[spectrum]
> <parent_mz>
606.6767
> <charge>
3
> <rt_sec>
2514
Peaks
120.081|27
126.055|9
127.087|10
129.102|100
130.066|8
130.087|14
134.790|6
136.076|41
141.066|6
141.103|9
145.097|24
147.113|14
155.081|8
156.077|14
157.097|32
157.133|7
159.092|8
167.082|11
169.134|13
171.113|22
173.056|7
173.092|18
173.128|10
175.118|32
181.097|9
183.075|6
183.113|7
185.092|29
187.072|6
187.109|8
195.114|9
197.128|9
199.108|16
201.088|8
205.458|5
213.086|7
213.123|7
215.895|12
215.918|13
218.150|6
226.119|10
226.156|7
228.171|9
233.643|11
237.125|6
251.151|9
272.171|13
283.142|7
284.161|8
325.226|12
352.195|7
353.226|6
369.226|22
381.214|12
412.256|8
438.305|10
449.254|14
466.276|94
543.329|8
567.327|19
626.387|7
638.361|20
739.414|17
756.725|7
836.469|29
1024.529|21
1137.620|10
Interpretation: ATPSPVKISTPTATPPPR 99%
Modified residues: none
Precursor mass error: +2.0 ppm
Share of listed intensity explained: 40%
Backbone bonds with an ion: 11 of 17
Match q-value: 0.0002
Neutral mass: 1817.008 Da
Ion assignments: 175.118 (y1), 272.171 (y2), 369.226 (y3), 466.276 (y4), 233.643 (y4^2), 567.327 (y5), 284.161 (y5^2), 638.361 (y6), 739.414 (y7), 836.469 (y8), 1024.529 (y10), 1137.620 (y11), 173.092 (b2), 352.195 (y3-17), 449.254 (y4-17), 155.081 (b2-18), 145.097 (a2), 381.214 (int(PSPV)), 412.256 (int(SPVK)), 438.305 (int(PVKI)), 626.387 (int(PVKIST))

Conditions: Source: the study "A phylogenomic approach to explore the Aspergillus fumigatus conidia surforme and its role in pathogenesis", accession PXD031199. Trypsin shaving of the conidial surface of four Aspergillus species (A. fumigatus, A. fischeri, A. oerlinghausenensis, A. lentulus) in resting and swollen (4 h germinated) conidia. The aim is to find surface proteins unique to A. fumigatus. Three biological replicates per species. Recorded for this sample: material: conidial surface peptides (trypsin shaving); medium: potato dextrose agar. Digest: trypsin. MS/MS acquired on Q Exactive HF.